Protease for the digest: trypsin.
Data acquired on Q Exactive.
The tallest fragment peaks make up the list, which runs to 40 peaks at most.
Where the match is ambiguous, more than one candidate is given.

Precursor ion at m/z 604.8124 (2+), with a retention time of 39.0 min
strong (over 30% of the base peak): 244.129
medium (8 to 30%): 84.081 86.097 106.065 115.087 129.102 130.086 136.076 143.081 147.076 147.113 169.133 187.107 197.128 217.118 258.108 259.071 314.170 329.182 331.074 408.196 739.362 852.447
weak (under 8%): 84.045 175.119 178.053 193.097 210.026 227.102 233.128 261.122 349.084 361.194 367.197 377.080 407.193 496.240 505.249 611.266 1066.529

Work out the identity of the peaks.
m/z 147.113: y1
m/z 367.197: y3
m/z 496.240: y4
m/z 611.266: y5
m/z 739.362: y6
m/z 852.447: y7
m/z 143.081: b2
m/z 258.108: b3
m/z 129.102: y1-H2O
m/z 130.086: y1-NH3
m/z 115.087: a2
m/z 84.045: imm E-H2O
m/z 84.081: imm K-NH3
m/z 86.097: imm L/I
m/z 136.076: imm Y

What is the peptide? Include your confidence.
AADVLKDEGYK [very strong]

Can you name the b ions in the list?
b2 and b3.

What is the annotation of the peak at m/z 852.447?
For m/z 852.447, the assignment is y7: the last 7 residues (LKDEGYK), charge 1+.

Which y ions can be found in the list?
y1, y3, y4, y5, y6 and y7.

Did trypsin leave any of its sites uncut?
1, C-terminal to K6.